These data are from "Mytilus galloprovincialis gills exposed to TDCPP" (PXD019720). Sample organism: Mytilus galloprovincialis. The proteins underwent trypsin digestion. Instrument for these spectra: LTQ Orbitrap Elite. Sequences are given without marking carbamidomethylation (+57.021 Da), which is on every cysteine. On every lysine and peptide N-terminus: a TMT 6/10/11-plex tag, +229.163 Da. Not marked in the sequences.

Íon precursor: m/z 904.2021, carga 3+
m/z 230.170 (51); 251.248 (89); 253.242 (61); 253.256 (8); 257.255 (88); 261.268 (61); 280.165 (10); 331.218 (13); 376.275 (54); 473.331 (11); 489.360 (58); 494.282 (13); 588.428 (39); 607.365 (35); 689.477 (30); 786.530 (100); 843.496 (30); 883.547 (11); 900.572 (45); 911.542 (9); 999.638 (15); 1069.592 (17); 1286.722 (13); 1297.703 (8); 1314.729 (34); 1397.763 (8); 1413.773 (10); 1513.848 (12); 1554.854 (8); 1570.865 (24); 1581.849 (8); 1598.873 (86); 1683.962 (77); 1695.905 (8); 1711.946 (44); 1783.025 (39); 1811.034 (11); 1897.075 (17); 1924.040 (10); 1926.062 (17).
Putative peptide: TYIPRPEVEVQGIVNPTVLK - 0.99
Modified residues: only the fixed ones
Molecular formula: C119[13C]8H210N28[15N]2O34
Error: +0.4 ppm
Share of listed intensity explained: 64%
Backbone bonds with an ion: 12 of 19
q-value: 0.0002
Marked peaks: cleaved tag at 230.170, b(1)+ at 331.218, y(1)+ at 376.275, y(2)+ at 489.360, b(2)+ at 494.282, y(3)+ at 588.428, b(3)+ at 607.365, y(4)+ at 689.477, y(5)+ at 786.530, b(5)-NH3+ at 843.496, y(6)-NH3+ at 883.547, y(6)+ at 900.572, y(7)+ at 999.638, b(7)-NH3+ at 1069.592, b(9)-NH3+ at 1297.703, b(9)+ at 1314.729, b(12)-NH3+ at 1581.849, b(12)+ at 1598.873, a(13)+ at 1683.962, b(13)+ at 1711.946, a(14)+ at 1783.025, b(14)+ at 1811.034